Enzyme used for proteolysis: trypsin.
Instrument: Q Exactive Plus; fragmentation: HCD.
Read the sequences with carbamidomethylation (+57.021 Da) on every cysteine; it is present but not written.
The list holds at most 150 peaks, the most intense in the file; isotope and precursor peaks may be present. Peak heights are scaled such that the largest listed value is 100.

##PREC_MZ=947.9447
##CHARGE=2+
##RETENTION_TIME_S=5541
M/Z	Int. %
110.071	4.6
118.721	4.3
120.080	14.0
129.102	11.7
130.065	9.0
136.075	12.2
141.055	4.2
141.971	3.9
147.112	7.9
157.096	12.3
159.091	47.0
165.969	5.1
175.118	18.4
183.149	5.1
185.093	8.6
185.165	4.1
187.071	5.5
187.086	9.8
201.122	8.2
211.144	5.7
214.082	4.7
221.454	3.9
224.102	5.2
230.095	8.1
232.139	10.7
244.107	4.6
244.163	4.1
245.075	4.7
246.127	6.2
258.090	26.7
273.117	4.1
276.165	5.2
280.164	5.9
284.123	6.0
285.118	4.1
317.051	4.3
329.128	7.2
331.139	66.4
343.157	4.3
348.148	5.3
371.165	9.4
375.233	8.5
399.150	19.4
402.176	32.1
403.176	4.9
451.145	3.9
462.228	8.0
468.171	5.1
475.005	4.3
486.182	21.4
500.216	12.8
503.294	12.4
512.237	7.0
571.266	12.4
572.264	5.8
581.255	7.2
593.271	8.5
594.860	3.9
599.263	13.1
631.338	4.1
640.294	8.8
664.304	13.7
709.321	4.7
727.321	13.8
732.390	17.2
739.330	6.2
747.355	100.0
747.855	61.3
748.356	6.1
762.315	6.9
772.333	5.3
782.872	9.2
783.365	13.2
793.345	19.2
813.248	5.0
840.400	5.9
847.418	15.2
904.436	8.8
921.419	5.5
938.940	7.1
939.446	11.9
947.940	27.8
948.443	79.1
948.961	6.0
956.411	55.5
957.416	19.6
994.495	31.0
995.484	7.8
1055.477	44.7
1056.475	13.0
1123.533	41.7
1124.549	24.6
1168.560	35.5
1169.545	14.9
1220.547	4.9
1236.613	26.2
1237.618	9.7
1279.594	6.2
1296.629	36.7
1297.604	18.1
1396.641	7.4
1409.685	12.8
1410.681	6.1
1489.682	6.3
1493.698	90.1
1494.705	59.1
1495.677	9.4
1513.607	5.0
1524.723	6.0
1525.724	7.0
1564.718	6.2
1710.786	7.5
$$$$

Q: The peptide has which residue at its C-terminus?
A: Arginine (R).

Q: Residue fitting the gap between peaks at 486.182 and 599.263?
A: Gap 113.081: leucine or isoleucine (L/I), residue mass 113.084.

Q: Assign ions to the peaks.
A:
y8	956.411
y9	1055.477
y11	1296.629
y10	1168.560
precursor++	947.940
b5	486.182
y8 13C	957.416
internal-PGED	399.150
y7	793.345
y1	175.118
b7	727.321
y6	664.304
b6	599.263
y9 13C	1056.475
y12	1409.685
a6	571.266
a2	157.096
imm. Y	136.075
precursor-H2O++ 13C	939.446
y2	232.139
y16++	904.436
y11-NH3++	640.294
b2	185.093
y5	593.271
y4	462.228
y15	1710.786
b6-H2O	581.255
precursor-H2O++	938.940
y13 13C	1525.724
y11-NH3	1279.594
y12 13C	1410.681
internal-PGE	284.123
y13	1524.723
b8	840.400
a6 13C	572.264
b3-H2O	224.102
b5-H2O	468.171
b7-H2O	709.321

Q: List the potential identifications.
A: SPGEDIQLVYEAMTEGR
Match confidence: secure, 99%
Next best: none close